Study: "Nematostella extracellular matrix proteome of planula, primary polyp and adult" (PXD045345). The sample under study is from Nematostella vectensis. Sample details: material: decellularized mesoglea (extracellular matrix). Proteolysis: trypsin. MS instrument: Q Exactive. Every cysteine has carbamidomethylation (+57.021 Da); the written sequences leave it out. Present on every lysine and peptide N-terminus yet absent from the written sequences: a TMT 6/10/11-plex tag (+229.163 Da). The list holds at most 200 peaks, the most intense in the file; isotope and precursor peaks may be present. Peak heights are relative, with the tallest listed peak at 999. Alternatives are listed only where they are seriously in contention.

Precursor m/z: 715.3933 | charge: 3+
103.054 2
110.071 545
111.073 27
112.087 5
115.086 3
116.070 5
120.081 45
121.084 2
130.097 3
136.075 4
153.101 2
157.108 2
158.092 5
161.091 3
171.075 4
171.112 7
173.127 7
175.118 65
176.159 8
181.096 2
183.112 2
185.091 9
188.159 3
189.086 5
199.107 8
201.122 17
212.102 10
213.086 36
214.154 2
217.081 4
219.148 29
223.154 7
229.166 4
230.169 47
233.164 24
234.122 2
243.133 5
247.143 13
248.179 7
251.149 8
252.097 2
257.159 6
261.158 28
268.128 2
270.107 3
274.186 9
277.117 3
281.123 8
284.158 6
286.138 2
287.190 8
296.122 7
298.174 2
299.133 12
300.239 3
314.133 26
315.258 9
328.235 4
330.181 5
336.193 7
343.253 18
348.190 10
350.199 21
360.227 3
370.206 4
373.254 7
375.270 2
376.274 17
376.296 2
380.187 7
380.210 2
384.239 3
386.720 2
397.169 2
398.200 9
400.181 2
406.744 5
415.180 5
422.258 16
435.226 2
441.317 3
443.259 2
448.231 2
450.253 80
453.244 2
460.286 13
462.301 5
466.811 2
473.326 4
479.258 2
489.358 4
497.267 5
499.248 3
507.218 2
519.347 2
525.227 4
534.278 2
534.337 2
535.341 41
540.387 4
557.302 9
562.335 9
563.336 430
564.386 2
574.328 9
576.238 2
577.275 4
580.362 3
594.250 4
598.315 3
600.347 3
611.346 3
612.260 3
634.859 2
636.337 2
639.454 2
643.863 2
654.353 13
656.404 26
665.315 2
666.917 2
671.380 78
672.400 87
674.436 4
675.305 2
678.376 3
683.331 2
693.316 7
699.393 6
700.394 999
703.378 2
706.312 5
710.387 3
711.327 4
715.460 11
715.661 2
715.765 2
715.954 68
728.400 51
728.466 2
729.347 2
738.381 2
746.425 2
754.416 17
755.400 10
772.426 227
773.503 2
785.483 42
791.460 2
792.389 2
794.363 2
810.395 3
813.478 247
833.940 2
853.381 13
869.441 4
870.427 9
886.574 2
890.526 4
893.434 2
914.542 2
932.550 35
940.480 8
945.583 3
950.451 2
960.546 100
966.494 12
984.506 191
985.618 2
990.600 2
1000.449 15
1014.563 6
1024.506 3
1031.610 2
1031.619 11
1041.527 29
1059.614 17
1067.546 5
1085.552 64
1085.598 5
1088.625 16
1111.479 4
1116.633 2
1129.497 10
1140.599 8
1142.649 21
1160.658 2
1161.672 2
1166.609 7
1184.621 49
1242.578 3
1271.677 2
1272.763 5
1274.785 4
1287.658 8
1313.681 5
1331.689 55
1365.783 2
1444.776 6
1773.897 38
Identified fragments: 175.118 [y1+ +R], 274.186 [y2+ +V], 373.254 [y3+ +V], 460.286 [y4+ +S], 574.328 [y5+ +N], 671.380 [y6+ +P], 336.193 [y6++], 772.426 [y7+ +T], 386.720 [y7++], 984.506 [y9+ +PD], 1085.552 [y10+ +T], 1184.621 [y11+ +V], 1331.689 [y12+ +F], 1444.776 [y13+ +I], 287.190 [b1+ +G], 450.253 [b2+ +Y], 563.336 [b3+ +L], 700.394 [b4+ +H], 813.478 [b5+ +I], 960.546 [b6+ +F], 1059.614 [b7+ +V], 1160.658 [b8+ +T], 157.108 [y1-H2O+], 158.092 [y1-NH3+], 257.159 [y2-NH3+], 443.259 [y4-NH3+], 557.302 [y5-NH3+], 654.353 [y6-NH3+], 754.416 [y7-H2O+], 755.400 [y7-NH3+], 869.441 [y8-H2O+], 870.427 [y8-NH3+], 435.226 [y8-H2O++], 966.494 [y9-H2O+], 1067.546 [y10-H2O+], 534.278 [y10-H2O++], 1166.609 [y11-H2O+], 1313.681 [y12-H2O+], 1142.649 [b8-H2O+], 833.940 [b13-H2O++], 422.258 [a2+], 535.341 [a3+], 672.400 [a4+], 785.483 [a5+], 932.550 [a6+], 1031.619 [a7+], 171.112 [internal-TP-CO], 173.127 [internal-VT-CO], 181.096 [internal-TP-H2O], 183.112 [internal-VT-H2O], 185.091 [internal-PD-CO], 189.086 [internal-DT-CO], 199.107 [internal-TP], 201.122 [internal-VT], 212.102 [internal-PN], 213.086 [internal-PD], 217.081 [internal-DT], 219.148 [internal-FV-CO], 223.154 [internal-LH-CO], 233.164 [internal-IF-CO], 247.143 [internal-FV], 251.149 [internal-LH], 261.158 [internal-IF], 281.123 [internal-PNS-H2O], 296.122 [internal-TPD-H2O], 298.174 [internal-VTP], 299.133 [internal-PNS], 314.133 [internal-TPD], 330.181 [internal-FVT-H2O], 348.190 [internal-FVT], 360.227 [internal-IFV], 398.200 [internal-PNSV], 400.181 [internal-TPNS], 415.180 [internal-TPDT], 497.267 [internal-PNSVV], 525.227 [internal-PDTPN], 612.260 [internal-PDTPNS], 110.071 [immonium H], 112.087 [immonium R-NH3], 120.081 [immonium F], 136.075 [immonium Y], 230.169 [cleaved tag], 111.073 [immonium H isotope], 121.084 [immonium F isotope]
Candidates, best first:
1. GYLHIFVTPDTPNSVVR 99%
Chemical formula: C96[13C]4H155N24[15N]O27
Error: -2.2 ppm
Backbone bonds with an ion: 15 of 16
Source protein: Uncharacterized protein (NEMVEDRAFT_v1g241481, A7RY46)
Protein positions: 243-259
Organism: Nematostella vectensis
Observed mass: 2143.158 Da